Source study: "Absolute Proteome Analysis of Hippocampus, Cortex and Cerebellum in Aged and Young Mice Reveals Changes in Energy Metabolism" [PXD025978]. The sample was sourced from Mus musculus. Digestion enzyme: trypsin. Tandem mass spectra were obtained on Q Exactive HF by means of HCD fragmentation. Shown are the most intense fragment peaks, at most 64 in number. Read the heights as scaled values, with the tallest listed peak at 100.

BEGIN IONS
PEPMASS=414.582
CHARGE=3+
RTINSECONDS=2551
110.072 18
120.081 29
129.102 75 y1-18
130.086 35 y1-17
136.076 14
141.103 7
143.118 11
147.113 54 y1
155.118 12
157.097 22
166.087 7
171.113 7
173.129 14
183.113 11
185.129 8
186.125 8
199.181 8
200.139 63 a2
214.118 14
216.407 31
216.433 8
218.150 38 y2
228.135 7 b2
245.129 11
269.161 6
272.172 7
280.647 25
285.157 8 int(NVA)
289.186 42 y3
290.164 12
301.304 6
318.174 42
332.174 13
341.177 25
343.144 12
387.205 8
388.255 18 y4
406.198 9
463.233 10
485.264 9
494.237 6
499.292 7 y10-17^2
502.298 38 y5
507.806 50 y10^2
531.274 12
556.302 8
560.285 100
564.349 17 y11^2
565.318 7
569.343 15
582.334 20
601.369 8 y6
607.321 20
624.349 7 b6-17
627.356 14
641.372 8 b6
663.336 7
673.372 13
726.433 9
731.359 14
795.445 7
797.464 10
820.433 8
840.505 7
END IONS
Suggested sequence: NLSRGLVNVAAK - 99%
PTMs: none | Molecular formula: C53H96N18O16 | Share of listed intensity explained: 40% | Backbone bonds with an ion: 8 of 11 | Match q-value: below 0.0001 | Source protein: Acidic fibroblast growth factor intracellular-binding protein (Fibp, Q9JI19) | Residues: 274-285 | Measured neutral mass: 1240.724 Da | Order taken from the database: S3-L6